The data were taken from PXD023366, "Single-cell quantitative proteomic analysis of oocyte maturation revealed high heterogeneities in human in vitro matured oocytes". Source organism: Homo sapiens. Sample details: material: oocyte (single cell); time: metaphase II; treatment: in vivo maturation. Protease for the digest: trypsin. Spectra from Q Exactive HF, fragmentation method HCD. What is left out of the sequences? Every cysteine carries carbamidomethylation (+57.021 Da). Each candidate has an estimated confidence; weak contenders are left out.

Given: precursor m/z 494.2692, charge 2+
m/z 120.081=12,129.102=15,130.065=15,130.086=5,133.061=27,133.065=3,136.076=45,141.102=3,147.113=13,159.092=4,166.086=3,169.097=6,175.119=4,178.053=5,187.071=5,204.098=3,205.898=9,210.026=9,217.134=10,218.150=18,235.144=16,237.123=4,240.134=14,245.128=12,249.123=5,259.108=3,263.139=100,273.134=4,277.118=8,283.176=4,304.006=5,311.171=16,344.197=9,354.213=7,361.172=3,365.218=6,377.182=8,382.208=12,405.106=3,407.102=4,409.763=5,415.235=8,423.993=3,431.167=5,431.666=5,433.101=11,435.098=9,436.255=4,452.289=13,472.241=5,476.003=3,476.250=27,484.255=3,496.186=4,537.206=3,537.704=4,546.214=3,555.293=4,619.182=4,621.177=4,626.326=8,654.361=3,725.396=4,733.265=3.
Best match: APAAAPFVPF
Confidence: 0.99
Other possibilities: nothing close
PTMs: none | Monoisotopic mass: 986.5226 Da | Precursor error: +1.3 ppm | Explained intensity: 37% | Bond coverage: 7 of 9 | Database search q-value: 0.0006 | Organism: Homo sapiens | Precursor neutral mass: 986.524 Da | Peptide ends: one end was not made by the enzyme | Order not shown by the fragments: A1-P2, P6-F7
Explained peaks:
120.081: F immonium
141.102: a2
166.086: y1
169.097: b2
240.134: b3
245.128: y2-H2O
263.139: y2
283.176: a4
311.171: b4
344.197: y3-H2O
354.213: a5
382.208: b5
415.235: APFV internal
555.293: PAAAPF internal
626.326: b7
725.396: b8